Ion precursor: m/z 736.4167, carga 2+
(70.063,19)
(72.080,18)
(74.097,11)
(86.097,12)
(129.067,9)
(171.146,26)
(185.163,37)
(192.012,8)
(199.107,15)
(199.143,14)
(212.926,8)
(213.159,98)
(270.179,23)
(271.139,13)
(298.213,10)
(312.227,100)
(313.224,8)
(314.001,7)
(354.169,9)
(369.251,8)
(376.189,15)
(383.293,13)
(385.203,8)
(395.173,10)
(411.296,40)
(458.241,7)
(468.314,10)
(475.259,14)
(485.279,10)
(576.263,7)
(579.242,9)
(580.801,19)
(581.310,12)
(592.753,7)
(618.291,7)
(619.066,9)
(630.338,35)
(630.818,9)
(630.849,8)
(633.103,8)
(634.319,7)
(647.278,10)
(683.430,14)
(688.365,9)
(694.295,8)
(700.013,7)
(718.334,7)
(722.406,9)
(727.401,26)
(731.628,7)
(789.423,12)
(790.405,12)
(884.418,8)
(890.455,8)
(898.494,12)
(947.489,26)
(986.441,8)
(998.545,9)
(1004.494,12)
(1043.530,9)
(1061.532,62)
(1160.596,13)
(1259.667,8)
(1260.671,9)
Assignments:
376.189: y3 +SNR
475.259: y4 +V
789.423: y8
890.455: y9 +T
947.489: y10 +G
1004.494: y11 +G
1061.532: y12 +G
1160.596: y13 +V
580.801: y13++
1259.667: y14 +V
630.338: y14++
213.159: b2 +IV
312.227: b3 +V
411.296: b4 +V
468.314: b5 +G
898.494: b11
458.241: y4-NH3
1043.530: y12-H2O
722.406: b9-H2O
185.163: a2
727.401: parent-H2O++
199.143: int(VV)
271.139: int(VGGG)
298.213: int(VVV)
72.080: immonium V
86.097: immonium L/I
1260.671: y14 iso1
Assignment: IVVVGGGTGGTVVSNR
Confidence: confident
PTMs: none
Calculated monoisotopic mass: 1470.8154 Da
Error: +2.3 ppm
Bond coverage: 10 of 15
Taxon: Haloferax mediterranei
Measured neutral mass: 1470.819 Da

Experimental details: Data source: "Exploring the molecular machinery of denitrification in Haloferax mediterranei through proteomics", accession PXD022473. Sample organism: Haloferax mediterranei ATCC 33500. Proteins were cut into peptides with trypsin. Tandem mass spectra were obtained by CID.